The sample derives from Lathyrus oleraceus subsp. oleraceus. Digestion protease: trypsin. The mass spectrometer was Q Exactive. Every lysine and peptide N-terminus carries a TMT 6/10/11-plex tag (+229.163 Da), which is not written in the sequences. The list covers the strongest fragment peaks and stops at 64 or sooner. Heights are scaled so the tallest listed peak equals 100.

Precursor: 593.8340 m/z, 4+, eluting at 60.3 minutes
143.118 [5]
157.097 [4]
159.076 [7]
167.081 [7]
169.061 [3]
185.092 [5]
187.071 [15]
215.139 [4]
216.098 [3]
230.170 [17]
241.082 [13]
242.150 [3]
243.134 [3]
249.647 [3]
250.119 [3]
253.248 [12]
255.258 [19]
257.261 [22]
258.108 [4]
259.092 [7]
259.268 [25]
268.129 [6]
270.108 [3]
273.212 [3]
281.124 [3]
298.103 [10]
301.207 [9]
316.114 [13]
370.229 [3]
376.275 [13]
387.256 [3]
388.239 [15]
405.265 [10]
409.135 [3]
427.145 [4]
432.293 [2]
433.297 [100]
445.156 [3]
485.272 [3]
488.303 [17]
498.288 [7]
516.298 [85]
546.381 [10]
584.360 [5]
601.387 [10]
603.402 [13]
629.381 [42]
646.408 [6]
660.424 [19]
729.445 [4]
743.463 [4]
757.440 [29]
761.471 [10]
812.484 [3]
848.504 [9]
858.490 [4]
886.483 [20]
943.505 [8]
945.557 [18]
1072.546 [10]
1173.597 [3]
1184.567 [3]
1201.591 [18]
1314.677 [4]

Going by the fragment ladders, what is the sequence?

Taking the precursor at m/z 593.8340 with its charge of 4+, we get a neutral mass of 2371.307 Da.

The y ladder begins at 19.018 (water plus a proton) and is read from the C-terminus:
y1 376.275: +357.257 = K(+229.16)
y2 433.297: +57.022 = G
y3 546.381: +113.084 = L/I
y4 603.402: +57.021 = G
y5 660.424: +57.022 = G
y6 761.471: +101.047 = T
y7 848.504: +87.033 = S
y8 945.557: +97.053 = P
Beyond the last y ion, up to the whole peptide (MH+): 1426.76 = an open gap

b ladder from the N-terminus, baseline proton = 1.007:
b1 301.207: +300.200 = A with the terminal +229.16
b2 388.239: +87.032 = S
b3 516.298: +128.059 = Q
b4 629.381: +113.083 = L/I
b5 757.440: +128.059 = Q
b6 886.483: +129.043 = E
b7 943.505: +57.022 = G
b8 1072.546: +129.041 = E
b9 1201.591: +129.045 = E
b10 1314.677: +113.086 = L/I

Joining the ladders at b 1314.677 and y 945.557: 113.09 = L/I

Peptide matched to the spectrum: ASQLQEGEEILPSTGGIGK, computed mass 2371.300 Da. Telling L from I takes more than these masses.

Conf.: 99%
Peaks accounted for: 376.275 is y1 | 433.297 is y2 | 546.381 is y3 | 603.402 is y4 | 660.424 is y5 | 761.471 is y6 | 848.504 is y7 | 945.557 is y8 | 301.207 is b1 | 388.239 is b2 | 516.298 is b3 | 629.381 is b4 | 757.440 is b5 | 886.483 is b6 | 943.505 is b7 | 1072.546 is b8 | 1201.591 is b9 | 1314.677 is b10 | 743.463 is y6-H2O | 370.229 is b2-H2O | 498.288 is b3-H2O | 1184.567 is b9-NH3 | 273.212 is a1 | 488.303 is a3 | 601.387 is a4 | 729.445 is a5 | 858.490 is a6 | 1173.597 is a9 | 157.097 is internal PS-CO | 159.076 is internal TG | 167.081 is internal PS-H2O | 169.061 is internal EG-H2O | 185.092 is internal PS | 187.071 is internal EG | 215.139 is internal EI-CO | 216.098 is internal SQ | 241.082 is internal EE-H2O | 242.150 is internal QL | 243.134 is internal EI | 258.108 is internal QE | 259.092 is internal EE | 298.103 is internal EGE-H2O | 316.114 is internal EGE | 445.156 is internal EGEE | 230.170 is cleaved tag